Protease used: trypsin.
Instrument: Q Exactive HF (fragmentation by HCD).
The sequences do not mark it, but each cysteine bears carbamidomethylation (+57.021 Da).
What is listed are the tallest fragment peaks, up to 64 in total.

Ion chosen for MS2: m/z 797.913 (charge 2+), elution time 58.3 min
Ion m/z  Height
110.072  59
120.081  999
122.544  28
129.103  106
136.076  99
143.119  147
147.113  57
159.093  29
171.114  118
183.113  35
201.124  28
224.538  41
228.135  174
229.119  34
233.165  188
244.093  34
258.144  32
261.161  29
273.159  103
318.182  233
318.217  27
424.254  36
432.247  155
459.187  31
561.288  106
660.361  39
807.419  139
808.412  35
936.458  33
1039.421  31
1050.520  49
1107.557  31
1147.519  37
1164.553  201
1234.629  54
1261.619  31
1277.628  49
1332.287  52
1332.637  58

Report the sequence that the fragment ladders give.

Since the precursor at m/z 797.913 has charge 2+, its neutral mass is 1593.811 Da.

y series, C-terminal residue first, counted from water plus a proton (19.018):
y1 147.113: +128.095 = K
y ion 432.247: +285.134 = a gap that fits E + R, or V + W (order open)
y ion 561.288: +129.041 = E
y ion 660.361: +99.073 = V
y ion 807.419: +147.058 = F
y ion 936.458: +129.039 = E
y ion 1050.520: +114.062 = N
y ion 1164.553: +114.033 = N
y ion 1277.628: +113.075 = L/I
Mass difference, last y ion to MH+: 317.19 = a gap (residues unknown)

The b series goes from the N-terminus, and its starting value is a proton (1.007):
b2 171.114: +170.107 = a gap that fits A + V, or G + L/I (order open)
b3 318.182: +147.068 = F

Partial sequence: <170.107>FLNNEFVE<285.134>K. Leu and Ile weigh the same, so both are written L.

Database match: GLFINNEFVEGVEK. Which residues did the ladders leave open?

170.107 = GL (calculated 170.106)
285.134 = GVE (calculated 285.132)
Calculated mass 1593.804 Da; observed 1593.811 Da.

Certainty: very strong
Identified fragments: 147.113 -> y1+, 432.247 -> y4+, 561.288 -> y5+, 660.361 -> y6+, 807.419 -> y7+, 936.458 -> y8+, 1050.520 -> y9+, 1164.553 -> y10+, 1277.628 -> y11+, 171.114 -> b2+, 318.182 -> b3+, 129.103 -> y1-H2O+, 258.144 -> y2-H2O+, 1147.519 -> y10-NH3+, 143.119 -> a2+, 201.124 -> int. VE-CO, 228.135 -> int. IN, 229.119 -> int. VE, 233.165 -> int. LF-CO, 244.093 -> int. NE, 261.161 -> int. LF, 120.081 -> F immonium